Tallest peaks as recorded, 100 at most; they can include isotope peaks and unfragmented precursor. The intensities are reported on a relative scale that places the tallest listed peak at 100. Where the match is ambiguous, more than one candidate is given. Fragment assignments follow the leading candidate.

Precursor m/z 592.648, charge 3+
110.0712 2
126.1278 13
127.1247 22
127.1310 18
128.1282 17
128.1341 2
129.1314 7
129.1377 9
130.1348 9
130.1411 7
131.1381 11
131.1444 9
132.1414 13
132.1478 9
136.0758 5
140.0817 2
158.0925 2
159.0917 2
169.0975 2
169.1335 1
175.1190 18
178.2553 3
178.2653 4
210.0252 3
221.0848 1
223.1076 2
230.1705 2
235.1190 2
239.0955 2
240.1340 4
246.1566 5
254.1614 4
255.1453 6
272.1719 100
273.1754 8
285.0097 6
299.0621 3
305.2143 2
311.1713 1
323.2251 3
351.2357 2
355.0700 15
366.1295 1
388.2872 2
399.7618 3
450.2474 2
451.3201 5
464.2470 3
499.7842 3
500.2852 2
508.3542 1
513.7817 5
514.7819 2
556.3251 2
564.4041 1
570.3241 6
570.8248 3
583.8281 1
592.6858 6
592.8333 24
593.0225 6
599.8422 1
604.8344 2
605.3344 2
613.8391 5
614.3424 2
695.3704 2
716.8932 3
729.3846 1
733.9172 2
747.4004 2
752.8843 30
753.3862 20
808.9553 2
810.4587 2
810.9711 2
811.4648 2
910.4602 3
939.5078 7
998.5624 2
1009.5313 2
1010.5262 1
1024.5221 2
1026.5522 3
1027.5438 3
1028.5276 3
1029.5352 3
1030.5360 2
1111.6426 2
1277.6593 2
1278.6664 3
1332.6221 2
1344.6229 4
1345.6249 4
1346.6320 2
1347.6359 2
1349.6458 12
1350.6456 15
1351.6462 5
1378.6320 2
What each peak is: {"175.12": "y1 +R", "272.17": "y2 +P", "464.25": "b5^2", "1026.55": "b6 +V", "513.78": "b6^2", "570.32": "b7^2 +L", "613.84": "b8^2 +S", "695.37": "b9^2 +Y", "752.88": "b10^2 +D", "158.09": "y1-NH3", "254.16": "y2-H2O", "255.15": "y2-NH3", "747.40": "b4-NH3", "910.46": "b5-NH3", "1009.53": "b6-NH3", "604.83": "b8-H2O^2", "998.56": "a6", "366.13": "int. SYD", "136.08": "Imm-Y", "305.21": "intact tag", "126.13": "tag reporter", "127.12": "tag reporter", "127.13": "tag reporter", "128.13": "tag reporter", "128.13": "tag reporter", "129.13": "tag reporter", "129.14": "tag reporter", "130.13": "tag reporter", "130.14": "tag reporter", "131.14": "tag reporter", "131.14": "tag reporter", "132.14": "tag reporter", "132.15": "tag reporter", "273.18": "y2 13C", "570.82": "b7^2 13C", "605.33": "b8-H2O^2 13C", "614.34": "b8^2 13C", "753.39": "b10^2 13C", "1010.53": "b6-NH3 13C"}
Top hit: [TMTpro]-SRESYVLSYDPR
Probability: 0.99
Other candidates: -
PTMs: a TMTpro tag on the N-terminus
Monoisotopic mass: 1774.9175 Da
Intensity explained: 64%
Bond coverage: 7 of 11
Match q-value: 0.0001
Taxon: Mus musculus
Residues whose order the peaks leave open: S1-Y5

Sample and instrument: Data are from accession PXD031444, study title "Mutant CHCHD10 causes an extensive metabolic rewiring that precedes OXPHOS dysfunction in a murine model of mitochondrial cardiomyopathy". Sample species: Mus musculus. Conditions of this sample: material: heart. Digestion protease: trypsin. Acquisition: HCD on Orbitrap Fusion Lumos.